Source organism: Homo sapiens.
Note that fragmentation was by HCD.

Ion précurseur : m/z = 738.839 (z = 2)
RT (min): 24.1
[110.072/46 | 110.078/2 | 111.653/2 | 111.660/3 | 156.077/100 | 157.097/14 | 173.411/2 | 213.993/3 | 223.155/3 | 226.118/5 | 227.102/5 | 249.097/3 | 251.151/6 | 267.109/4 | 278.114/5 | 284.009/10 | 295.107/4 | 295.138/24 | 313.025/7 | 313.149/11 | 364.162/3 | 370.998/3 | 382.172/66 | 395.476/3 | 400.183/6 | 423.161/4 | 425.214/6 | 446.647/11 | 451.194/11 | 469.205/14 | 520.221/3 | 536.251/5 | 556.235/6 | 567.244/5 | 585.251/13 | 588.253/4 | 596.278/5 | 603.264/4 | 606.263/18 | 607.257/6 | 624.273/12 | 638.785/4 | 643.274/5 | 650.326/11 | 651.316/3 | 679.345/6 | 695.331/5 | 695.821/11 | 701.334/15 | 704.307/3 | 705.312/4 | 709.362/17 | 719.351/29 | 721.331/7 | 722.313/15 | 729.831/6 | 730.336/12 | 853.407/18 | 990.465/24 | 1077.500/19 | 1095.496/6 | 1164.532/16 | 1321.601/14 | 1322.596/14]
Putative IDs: {"SPQSSHLPSSSPEH": "99%"}
Elemental formula: C61H93N19O24
Calculated mass: 1475.6641 Da
Protein: Interleukin-4 receptor subunit alpha (IL4R, P24394)
Position in protein: 664-677
Precursor neutral mass: 1475.663 Da
Peak identities: y_1 = 156.077, y_3 = 382.172, imm H = 110.072, b_7-H2O = 719.351, b_3-H2O = 295.138, y_9 = 990.465, y_10 = 1077.500, b_6-H2O = 606.263, y_8 = 853.407, y_11 = 1164.532, y_7-H2O = 722.313, b_13 isotope = 1322.596, a_2 = 157.097, y_4 = 469.205, b_13 = 1321.601, PSSSPE internal = 585.251, b_6 = 624.273, PQSSHL internal = 650.326, y_4-H2O = 451.194, b_3 = 313.149, b_11 = 1095.496, b_4 = 400.183, y_5 = 556.235, prec-H2O++ = 729.831, HL internal = 251.151, SSHL internal = 425.214, a_6 = 596.278, PE internal = 227.102, y_6 = 643.274, y_13++ = 695.331, PQ internal = 226.118, y_2-H2O = 267.109, HL-CO internal = 223.155, y_3-H2O = 364.162